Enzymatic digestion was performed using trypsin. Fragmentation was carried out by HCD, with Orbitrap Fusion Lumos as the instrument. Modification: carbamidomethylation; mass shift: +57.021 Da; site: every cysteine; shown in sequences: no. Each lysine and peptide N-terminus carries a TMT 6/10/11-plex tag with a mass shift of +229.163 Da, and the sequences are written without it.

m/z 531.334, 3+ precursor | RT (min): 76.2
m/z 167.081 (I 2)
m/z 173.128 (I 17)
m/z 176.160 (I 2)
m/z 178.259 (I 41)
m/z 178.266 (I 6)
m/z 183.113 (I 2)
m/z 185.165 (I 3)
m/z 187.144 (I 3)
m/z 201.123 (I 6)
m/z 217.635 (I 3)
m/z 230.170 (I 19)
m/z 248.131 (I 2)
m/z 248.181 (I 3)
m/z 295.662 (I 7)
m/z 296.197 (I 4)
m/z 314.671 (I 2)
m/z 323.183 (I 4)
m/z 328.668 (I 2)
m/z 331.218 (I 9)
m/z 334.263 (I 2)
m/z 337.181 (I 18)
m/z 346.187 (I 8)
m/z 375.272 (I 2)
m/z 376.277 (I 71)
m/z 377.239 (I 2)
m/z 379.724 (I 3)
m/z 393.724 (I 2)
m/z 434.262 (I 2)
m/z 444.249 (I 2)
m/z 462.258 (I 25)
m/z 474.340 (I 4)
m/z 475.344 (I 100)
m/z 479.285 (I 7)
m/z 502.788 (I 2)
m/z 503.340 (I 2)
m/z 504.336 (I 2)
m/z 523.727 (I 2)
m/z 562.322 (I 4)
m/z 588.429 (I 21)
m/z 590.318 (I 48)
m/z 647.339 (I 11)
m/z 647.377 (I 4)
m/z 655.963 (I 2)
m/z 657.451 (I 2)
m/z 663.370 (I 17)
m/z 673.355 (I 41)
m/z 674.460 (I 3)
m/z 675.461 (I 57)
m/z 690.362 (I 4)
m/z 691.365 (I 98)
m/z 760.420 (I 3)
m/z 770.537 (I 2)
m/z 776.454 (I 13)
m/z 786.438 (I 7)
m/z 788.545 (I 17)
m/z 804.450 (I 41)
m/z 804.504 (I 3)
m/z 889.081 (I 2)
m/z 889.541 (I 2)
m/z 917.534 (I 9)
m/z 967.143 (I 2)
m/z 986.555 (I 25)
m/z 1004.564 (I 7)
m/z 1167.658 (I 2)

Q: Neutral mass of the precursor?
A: Result 1590.980 Da; calc: (m/z − 1.00728) × 3.

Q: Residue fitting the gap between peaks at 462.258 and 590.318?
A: The residue mass of glutamine (Q) is 128.059, which matches the gap of 128.060.

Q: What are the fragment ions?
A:
376.277 y1 +K
475.344 y2 +V
588.429 y3 +L
675.461 y4 +S
788.545 y5 +L
331.218 b1 +T
462.258 b2 +M
590.318 b3 +Q
691.365 b4 +T
804.450 b5 +L
917.534 b6 +L
1004.564 b7 +S
657.451 y4-H2O
770.537 y5-H2O
444.249 b2-H2O
673.355 b4-H2O
786.438 b5-H2O
986.555 b7-H2O
434.262 a2
562.322 a3
663.370 a4
776.454 a5
889.541 a6
173.128 internal LS-CO
183.113 internal LS-H2O
201.123 internal LS
230.170 whole tag

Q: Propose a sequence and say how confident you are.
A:
* TMQTLLSLVK (very strong, 99%)